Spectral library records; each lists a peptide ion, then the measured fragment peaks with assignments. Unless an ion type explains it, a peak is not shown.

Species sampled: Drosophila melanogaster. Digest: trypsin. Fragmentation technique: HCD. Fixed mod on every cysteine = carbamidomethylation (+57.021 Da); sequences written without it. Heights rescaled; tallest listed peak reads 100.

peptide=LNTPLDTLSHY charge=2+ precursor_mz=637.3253
110.072	46	H immonium
136.076	29	Y immonium
200.140	23	a(2)
211.108	19	b(2)-NH3
228.135	100	b(2)
319.141	24	y(2)
326.172	18	internal PLD
329.183	25	b(3)
406.174	21	y(3)
473.239	13	y(8)++
514.757	10	y(9)-H2O++
519.258	11	y(4)
620.306	19	y(5)
735.332	35	y(6)
848.416	18	y(7)
945.471	66	y(8)
1046.520	13	y(9)
Confidence: 99%

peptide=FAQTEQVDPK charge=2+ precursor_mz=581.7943
101.072	22	Q immonium
120.082	71	F immonium
129.103	27	y(1)-H2O
130.087	16	y(1)-NH3
147.113	17	y(1)
191.119	33	a(2)
219.114	22	b(2)
226.156	12	y(2)-H2O
244.167	100	y(2)
341.147	8	internal QTE-H2O
343.162	7	internal QVD
347.173	5	b(3)
359.157	7	internal QTE
359.194	7	y(3)
586.322	5	y(5)
715.366	12	y(6)
816.410	27	y(7)
927.448	6	y(8)-NH3
944.473	12	y(8)
1015.508	9	y(9)
Confidence: 99%